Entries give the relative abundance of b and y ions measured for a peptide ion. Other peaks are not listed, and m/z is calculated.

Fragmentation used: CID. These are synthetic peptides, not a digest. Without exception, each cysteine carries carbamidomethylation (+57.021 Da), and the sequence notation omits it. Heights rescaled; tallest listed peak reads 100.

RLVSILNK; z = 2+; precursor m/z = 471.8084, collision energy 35
mz 147.113 intens 5 <y(1)>
mz 244.166 intens 13 <y(4)++>
mz 261.156 intens 24 <y(2)>
mz 270.192 intens 2 <b(2)>
mz 341.734 intens 1 <b(6)++>
mz 369.261 intens 8 <b(3)>
mz 374.240 intens 12 <y(3)>
mz 456.293 intens 8 <b(4)>
mz 487.324 intens 2 <y(4)>
mz 569.377 intens 47 <b(5)>
mz 574.356 intens 3 <y(5)>
mz 673.424 intens 2 <y(6)>
mz 682.461 intens 100 <b(6)>
mz 786.508 intens 6 <y(7)>
mz 796.504 intens 48 <b(7)>

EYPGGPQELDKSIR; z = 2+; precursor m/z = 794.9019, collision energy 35
mz 375.235 intens 2 <y(3)>
mz 503.330 intens 10 <y(4)>
mz 504.209 intens 2 <b(5)>
mz 543.301 intens 2 <y(9)++>
mz 571.812 intens 4 <y(10)++>
mz 600.323 intens 1 <y(11)++>
mz 618.357 intens 2 <y(5)>
mz 648.849 intens 100 <y(12)++>
mz 730.381 intens 10 <y(13)++>
mz 731.441 intens 3 <y(6)>
mz 860.484 intens 2 <y(7)>
mz 1085.595 intens 3 <y(9)>
mz 1086.474 intens 3 <b(10)>
mz 1142.616 intens 1 <y(10)>
mz 1199.638 intens 2 <y(11)>
mz 1296.691 intens 3 <y(12)>

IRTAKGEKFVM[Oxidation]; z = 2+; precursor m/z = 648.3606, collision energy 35
mz 265.122 intens 4 <y(2)>
mz 270.192 intens 2 <b(2)>
mz 412.190 intens 3 <y(3)>
mz 442.277 intens 11 <b(4)>
mz 513.768 intens 2 <y(9)++>
mz 516.303 intens 11 <b(9)++>
mz 540.285 intens 6 <y(4)>
mz 565.838 intens 100 <b(10)++>
mz 570.372 intens 9 <b(5)>
mz 591.819 intens 1 <y(10)++>
mz 627.394 intens 6 <b(6)>
mz 726.349 intens 4 <y(6)>
mz 756.436 intens 7 <b(7)>
mz 854.444 intens 2 <y(7)>
mz 884.531 intens 12 <b(8)>
mz 1026.529 intens 2 <y(9)>
mz 1031.600 intens 7 <b(9)>
mz 1130.668 intens 3 <b(10)>

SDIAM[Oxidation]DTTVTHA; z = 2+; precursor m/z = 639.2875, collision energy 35
mz 316.150 intens 21 <b(3)>
mz 328.162 intens 27 <y(3)>
mz 387.187 intens 21 <b(4)>
mz 427.230 intens 6 <y(4)>
mz 446.197 intens 18 <y(8)++>
mz 481.716 intens 12 <y(9)++>
mz 528.278 intens 73 <y(5)>
mz 534.223 intens 42 <b(5)>
mz 538.258 intens 27 <y(10)++>
mz 594.764 intens 24 <b(11)++>
mz 595.772 intens 39 <y(11)++>
mz 629.325 intens 76 <y(6)>
mz 649.250 intens 18 <b(6)>
mz 744.352 intens 91 <y(7)>
mz 750.297 intens 27 <b(7)>
mz 891.388 intens 100 <y(8)>
mz 950.414 intens 12 <b(9)>
mz 962.425 intens 55 <y(9)>

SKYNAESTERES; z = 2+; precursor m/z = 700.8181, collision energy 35
mz 216.134 intens 11 <b(2)>
mz 379.198 intens 18 <b(3)>
mz 391.194 intens 21 <y(3)>
mz 441.204 intens 3 <b(8)++>
mz 493.241 intens 8 <b(4)>
mz 505.725 intens 3 <b(9)++>
mz 511.723 intens 1 <y(9)++>
mz 520.236 intens 10 <y(4)>
mz 564.278 intens 12 <b(5)>
mz 583.775 intens 25 <b(10)++>
mz 593.255 intens 6 <y(10)++>
mz 621.284 intens 28 <y(5)>
mz 648.297 intens 78 <b(11)++>
mz 657.302 intens 40 <y(11)++>
mz 693.320 intens 4 <b(6)>
mz 708.316 intens 44 <y(6)>
mz 780.352 intens 5 <b(7)>
mz 837.358 intens 72 <y(7)>
mz 881.400 intens 2 <b(8)>
mz 908.396 intens 45 <y(8)>
mz 1010.443 intens 11 <b(9)>
mz 1022.439 intens 78 <y(9)>
mz 1185.502 intens 100 <y(10)>